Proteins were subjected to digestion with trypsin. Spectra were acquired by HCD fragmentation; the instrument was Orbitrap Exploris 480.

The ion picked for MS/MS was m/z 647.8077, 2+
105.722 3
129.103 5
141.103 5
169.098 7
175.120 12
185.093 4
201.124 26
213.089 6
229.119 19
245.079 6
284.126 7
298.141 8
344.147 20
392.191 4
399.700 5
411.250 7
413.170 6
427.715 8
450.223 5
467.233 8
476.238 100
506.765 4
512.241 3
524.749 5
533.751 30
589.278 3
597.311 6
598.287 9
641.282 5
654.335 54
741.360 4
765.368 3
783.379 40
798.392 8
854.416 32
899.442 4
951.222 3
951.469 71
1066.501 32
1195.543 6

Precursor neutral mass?
1293.601 Da, obtained as 2 × (m/z − 1.00728).

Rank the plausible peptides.
VEDPAEGGEHVR, 99%

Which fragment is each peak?
175.120: y(1)
411.250: y(3)
597.311: y(5)
654.335: y(6)
783.379: y(7)
392.191: y(7)²⁺
854.416: y(8)
427.715: y(8)²⁺
951.469: y(9)
476.238: y(9)²⁺
1066.501: y(10)
533.751: y(10)²⁺
1195.543: y(11)
229.119: b(2)
344.147: b(3)
512.241: b(5)
641.282: b(6)
765.368: y(7)-H2O
467.233: y(9)-H2O²⁺
524.749: y(10)-H2O²⁺
201.124: a(2)
141.103: internal PA-CO
169.098: internal PA
185.093: internal DP-CO
213.089: internal DP
245.079: internal ED
284.126: internal DPA
298.141: internal PAE
413.170: internal EDPA